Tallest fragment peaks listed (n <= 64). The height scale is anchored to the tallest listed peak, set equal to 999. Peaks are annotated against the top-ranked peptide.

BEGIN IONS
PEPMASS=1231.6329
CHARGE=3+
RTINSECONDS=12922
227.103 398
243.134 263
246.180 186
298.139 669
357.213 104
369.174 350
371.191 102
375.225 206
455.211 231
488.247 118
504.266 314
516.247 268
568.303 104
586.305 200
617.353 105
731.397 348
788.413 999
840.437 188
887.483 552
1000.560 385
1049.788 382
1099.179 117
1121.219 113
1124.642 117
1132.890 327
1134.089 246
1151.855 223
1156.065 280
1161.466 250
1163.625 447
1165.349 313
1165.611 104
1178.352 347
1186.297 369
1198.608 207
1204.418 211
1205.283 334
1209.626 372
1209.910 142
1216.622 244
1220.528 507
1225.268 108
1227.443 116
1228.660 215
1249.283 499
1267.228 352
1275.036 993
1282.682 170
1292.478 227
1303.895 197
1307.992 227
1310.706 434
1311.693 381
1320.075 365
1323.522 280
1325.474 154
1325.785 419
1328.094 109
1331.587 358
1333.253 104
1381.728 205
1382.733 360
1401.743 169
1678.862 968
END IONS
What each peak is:
788.413 → y7
1678.862 → y15
298.139 → int(PEA)
887.483 → y8
1163.625 → y10
1310.706 → y11
1000.560 → y9
1311.693 → b12-18
1382.733 → b13-18
369.174 → int(PEAA)
731.397 → y6
504.266 → y4
516.247 → int(PEAAF)
243.134 → b2
1216.622 → b11
455.211 → b4-18
1198.608 → b11-18
375.225 → y3
1381.728 → y12
586.305 → b5
246.180 → y2
617.353 → y5
568.303 → b5-18
357.213 → y3-18
371.191 → int(LAGE)
Best candidate: LEETIAGFNQILAGELDSLPEAAFYLVGNIEEVK
ID confidence: fairly confident, 90%
Lower-ranked matches: none found
Precursor error: -2.8 ppm; Share of listed intensity explained: 45%; Observed mass: 3691.877 Da; Order not fixed by the main ion series: L1-E2, E3-I5, A6-I11, L12-L19, P20-A22, V33-K34

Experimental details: Proteolytic enzyme: trypsin. Spectrometer: Q Exactive.